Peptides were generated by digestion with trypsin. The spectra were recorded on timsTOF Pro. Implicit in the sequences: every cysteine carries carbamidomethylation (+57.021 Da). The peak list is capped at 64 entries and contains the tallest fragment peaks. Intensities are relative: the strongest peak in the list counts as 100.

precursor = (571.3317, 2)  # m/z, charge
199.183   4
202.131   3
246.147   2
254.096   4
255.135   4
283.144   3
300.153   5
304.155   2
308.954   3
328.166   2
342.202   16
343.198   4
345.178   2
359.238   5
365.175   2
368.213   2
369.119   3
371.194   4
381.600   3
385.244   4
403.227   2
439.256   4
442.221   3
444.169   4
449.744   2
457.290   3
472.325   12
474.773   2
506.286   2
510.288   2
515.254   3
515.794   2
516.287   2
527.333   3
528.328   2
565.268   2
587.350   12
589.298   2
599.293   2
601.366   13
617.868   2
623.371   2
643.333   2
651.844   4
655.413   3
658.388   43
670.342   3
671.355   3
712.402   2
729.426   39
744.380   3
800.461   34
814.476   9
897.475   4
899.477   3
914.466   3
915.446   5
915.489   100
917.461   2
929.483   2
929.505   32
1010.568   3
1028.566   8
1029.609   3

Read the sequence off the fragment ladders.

Precursor m/z = 571.3317, charge = 2+, neutral mass = 1140.649 Da.

Take water plus a proton (19.018) as the start and read the y series from the C-terminus:
y(n) 359.238: +340.220 = a gap that this step does not resolve
y(n) 472.325: +113.087 = L/I
y(n) 601.366: +129.041 = E
y(n) 658.388: +57.022 = G
y(n) 729.426: +71.038 = A
y(n) 800.461: +71.035 = A
y(n) 915.489: +115.028 = D
y(n) 1028.566: +113.077 = L/I
What is left from the last y ion to MH+: 113.09 = L/I

The b series is read from the N-terminus and starts from a proton (1.007):
b(n) 342.202: +341.195 = a gap that this step does not resolve
b(n) 670.342: +328.140 = a gap that this step does not resolve

Partial sequence: LLDAAGEL{340.220}. L is written for L/I.

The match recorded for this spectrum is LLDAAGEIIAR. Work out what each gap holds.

340.220 Da is IAR, whose residues add up to 340.222.
Whole peptide: calculated 1140.650 Da, measured 1140.649.

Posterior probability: 0.99
Assignments: y9 915.489 | y6 658.388 | y7 729.426 | y8 800.461 | b3 342.202 | y5 601.366 | y4 472.325 | y10 1028.566 | int. LDA 300.153 | y3 359.238 | int. LDAA 371.194 | a2 199.183 | y9-H2O 897.475 | y10-H2O 1010.568 | b7 670.342 | y7-NH3 712.402